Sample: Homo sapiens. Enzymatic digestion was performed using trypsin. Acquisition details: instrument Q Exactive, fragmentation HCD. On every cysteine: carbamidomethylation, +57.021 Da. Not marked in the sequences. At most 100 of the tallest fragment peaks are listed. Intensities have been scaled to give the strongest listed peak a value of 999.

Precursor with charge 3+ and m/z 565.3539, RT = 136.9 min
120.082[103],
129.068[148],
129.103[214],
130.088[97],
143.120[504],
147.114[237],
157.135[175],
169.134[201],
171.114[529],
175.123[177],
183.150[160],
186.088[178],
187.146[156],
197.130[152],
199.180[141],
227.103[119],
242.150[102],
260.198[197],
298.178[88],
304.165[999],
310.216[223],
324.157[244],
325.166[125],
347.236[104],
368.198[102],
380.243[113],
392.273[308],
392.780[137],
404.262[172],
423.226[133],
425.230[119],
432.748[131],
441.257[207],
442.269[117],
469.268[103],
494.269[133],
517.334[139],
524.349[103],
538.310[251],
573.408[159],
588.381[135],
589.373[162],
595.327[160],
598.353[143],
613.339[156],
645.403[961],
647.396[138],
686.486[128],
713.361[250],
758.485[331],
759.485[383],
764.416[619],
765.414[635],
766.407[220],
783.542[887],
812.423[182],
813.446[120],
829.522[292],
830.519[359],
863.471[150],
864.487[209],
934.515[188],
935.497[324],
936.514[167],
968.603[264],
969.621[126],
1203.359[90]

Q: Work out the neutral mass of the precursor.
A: 1693.040 Da, which is the difference m/z − 1.00728 multiplied by 3.

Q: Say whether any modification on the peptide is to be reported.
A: Nope.

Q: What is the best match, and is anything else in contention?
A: AVLGASGGIGQPLSLLLK
Reliability: secure, 99%

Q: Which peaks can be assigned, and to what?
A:
147.114: y1
260.198: y2
187.146: y3++
573.408: y5
686.486: y6
783.542: y7
392.273: y7++
968.603: y9
171.114: b2
613.339: b8
129.103: y1-H2O
130.088: y1-NH3
589.373: y12-H2O++
538.310: b7-H2O
595.327: b8-H2O
765.414: b10-H2O
143.120: a2
242.150: LGA internal
298.178: PLS internal
524.349: PLSLL internal

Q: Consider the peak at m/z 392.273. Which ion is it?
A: Identity of m/z 392.273: y7++ - the last 7 residues (PLSLLLK), charge 2+.

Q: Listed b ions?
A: b2 and b8.